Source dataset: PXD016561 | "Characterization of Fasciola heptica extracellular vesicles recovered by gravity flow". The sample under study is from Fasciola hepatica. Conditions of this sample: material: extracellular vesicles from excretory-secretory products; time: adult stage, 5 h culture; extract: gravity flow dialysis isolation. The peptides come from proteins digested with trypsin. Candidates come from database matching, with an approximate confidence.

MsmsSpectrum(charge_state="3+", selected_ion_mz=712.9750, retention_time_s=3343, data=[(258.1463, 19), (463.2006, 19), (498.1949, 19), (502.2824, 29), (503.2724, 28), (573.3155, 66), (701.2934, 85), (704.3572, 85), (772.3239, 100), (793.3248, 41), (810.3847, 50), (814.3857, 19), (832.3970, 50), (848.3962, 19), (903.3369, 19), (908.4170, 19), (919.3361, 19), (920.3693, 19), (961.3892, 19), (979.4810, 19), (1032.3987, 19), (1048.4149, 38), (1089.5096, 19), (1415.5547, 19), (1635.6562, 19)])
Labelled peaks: 701.2934 y5, 772.3239 y6, 1048.4149 y8, 1635.6562 y13, 573.3155 b5, 704.3572 b6, 832.3970 b7, 1089.5096 b9, 1415.5547 y11-H2O, 814.3857 b7-H2O
Assignment: KMELAMQEQEM(+15.99)AYEM(+15.99)SR (fairly confident, 90%)
Precursor error: +1.7 ppm
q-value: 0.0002
Organism: Fasciola hepatica
Order taken from the database: K1-L4, E8-Q9, E10-M11, Y13-R17